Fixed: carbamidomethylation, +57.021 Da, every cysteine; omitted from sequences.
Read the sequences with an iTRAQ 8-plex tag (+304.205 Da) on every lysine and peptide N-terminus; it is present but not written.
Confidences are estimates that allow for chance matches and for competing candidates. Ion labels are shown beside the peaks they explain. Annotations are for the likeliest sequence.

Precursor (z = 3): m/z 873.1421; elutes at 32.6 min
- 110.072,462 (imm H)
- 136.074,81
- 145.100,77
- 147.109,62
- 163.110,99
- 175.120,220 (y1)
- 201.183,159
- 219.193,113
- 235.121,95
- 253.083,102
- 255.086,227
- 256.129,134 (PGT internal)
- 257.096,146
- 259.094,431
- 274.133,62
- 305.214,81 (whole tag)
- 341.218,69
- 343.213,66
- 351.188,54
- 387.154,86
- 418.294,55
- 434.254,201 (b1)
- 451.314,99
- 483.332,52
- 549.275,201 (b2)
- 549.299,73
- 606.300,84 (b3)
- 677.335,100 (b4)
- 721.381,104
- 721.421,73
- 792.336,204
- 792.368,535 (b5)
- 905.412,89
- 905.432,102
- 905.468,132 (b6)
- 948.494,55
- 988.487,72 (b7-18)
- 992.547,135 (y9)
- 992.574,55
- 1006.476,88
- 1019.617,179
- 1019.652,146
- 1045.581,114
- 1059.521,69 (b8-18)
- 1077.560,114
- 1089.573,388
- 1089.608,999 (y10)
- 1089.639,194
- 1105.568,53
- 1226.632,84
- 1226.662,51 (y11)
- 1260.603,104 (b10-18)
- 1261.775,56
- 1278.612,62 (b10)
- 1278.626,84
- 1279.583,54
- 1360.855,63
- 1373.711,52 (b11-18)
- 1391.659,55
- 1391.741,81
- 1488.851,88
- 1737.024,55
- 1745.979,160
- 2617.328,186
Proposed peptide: EDGADITANSLHPGTIATNLFR
Probability correct: 99%
Alternatives: nothing close
Molecular formula: C106[13C]7H181N32[15N]O38
Precursor error: +22.7 ppm
Matched intensity: 42%
Precursor neutral mass: 2616.404 Da
Order not fixed by the main ion series: T7-S10, G14-F21

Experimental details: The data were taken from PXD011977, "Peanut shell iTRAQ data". Sampled organism(s): Arachis hypogaea. The sample: run type: fraction series; material: shell; extract: high-pH reversed-phase peptide fraction; itraq channels: mixed treatment conditions. Peptides were produced with trypsin as the protease. Instrument: TripleTOF 5600.